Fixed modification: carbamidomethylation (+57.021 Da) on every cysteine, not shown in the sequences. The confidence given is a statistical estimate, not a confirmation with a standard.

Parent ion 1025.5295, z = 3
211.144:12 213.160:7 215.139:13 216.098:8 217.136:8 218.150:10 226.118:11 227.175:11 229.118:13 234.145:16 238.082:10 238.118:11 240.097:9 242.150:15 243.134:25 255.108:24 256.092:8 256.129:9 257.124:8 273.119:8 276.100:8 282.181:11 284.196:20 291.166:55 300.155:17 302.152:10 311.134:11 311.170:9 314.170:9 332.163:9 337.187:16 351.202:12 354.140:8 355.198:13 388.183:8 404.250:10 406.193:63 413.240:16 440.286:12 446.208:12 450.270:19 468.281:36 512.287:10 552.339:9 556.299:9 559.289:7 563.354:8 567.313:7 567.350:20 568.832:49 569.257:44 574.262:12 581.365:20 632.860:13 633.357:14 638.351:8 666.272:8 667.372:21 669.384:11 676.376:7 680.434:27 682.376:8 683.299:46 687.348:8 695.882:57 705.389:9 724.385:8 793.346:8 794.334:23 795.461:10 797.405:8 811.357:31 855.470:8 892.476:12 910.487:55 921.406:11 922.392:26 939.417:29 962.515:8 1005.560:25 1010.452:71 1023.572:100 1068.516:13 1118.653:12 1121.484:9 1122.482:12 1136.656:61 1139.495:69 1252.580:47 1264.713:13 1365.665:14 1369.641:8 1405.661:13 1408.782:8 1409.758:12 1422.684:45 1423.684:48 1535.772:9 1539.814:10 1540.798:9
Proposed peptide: LPASVLVDDLIQSGMIGLLEAQQNYDGSK (0.99)
Calculated mass: 3073.5642 Da | Error: +0.8 ppm | Intensity explained: 74% | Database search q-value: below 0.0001 | Precursor neutral mass: 3073.567 Da | Stretches of unproven order: L1-P2, S4-V5, S13-M15, S28-K29
Peak identities: {"211.144": "b2", "213.160": "internal VL", "215.139": "internal LE-CO", "216.098": "internal QS", "227.175": "internal LI", "229.118": "internal DL", "234.145": "y2", "238.118": "internal PAS-H2O", "242.150": "internal IQ", "243.134": "internal LE", "255.108": "internal QSG-H2O", "256.129": "internal PAS", "257.124": "internal QQ", "273.119": "internal QSG", "276.100": "internal SGM", "282.181": "b3", "284.196": "internal IGL", "291.166": "y3", "302.152": "internal GMI", "314.170": "internal LEA", "351.202": "b4-H2O", "355.198": "internal PASV", "388.183": "y4-H2O", "406.193": "y4", "413.240": "internal GLLE", "440.286": "a5", "450.270": "b5-H2O", "468.281": "b5", "563.354": "b6-H2O", "567.350": "internal PASVLV", "569.257": "y5", "581.365": "b6", "666.272": "y6-NH3", "680.434": "b7", "683.299": "y6", "793.346": "y7-H2O", "794.334": "y7-NH3", "795.461": "b8", "811.357": "y7", "892.476": "b9-H2O", "910.487": "b9", "921.406": "y8-H2O", "922.392": "y8-NH3", "939.417": "y8", "1005.560": "b10-H2O", "1010.452": "y9", "1023.572": "b10", "1118.653": "b11-H2O", "1121.484": "y10-H2O", "1122.482": "y10-H2O isotope", "1136.656": "b11", "1139.495": "y10", "1252.580": "y11", "1264.713": "b12", "1365.665": "y12", "1405.661": "y13-NH3", "1422.684": "y13", "1423.684": "y13 isotope", "1535.772": "y14", "1539.814": "b15"}

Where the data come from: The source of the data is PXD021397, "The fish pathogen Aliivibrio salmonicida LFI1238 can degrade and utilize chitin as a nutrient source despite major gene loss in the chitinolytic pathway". The sample analysed here came from Aliivibrio salmonicida LFI1238. Sample conditions: strain: LFI1238; medium: minimal medium with 1% beta-chitin as sole carbon source; time: mid-exponential phase. Proteins were digested with trypsin. Instrument used: Q Exactive. Fragmentation used: HCD.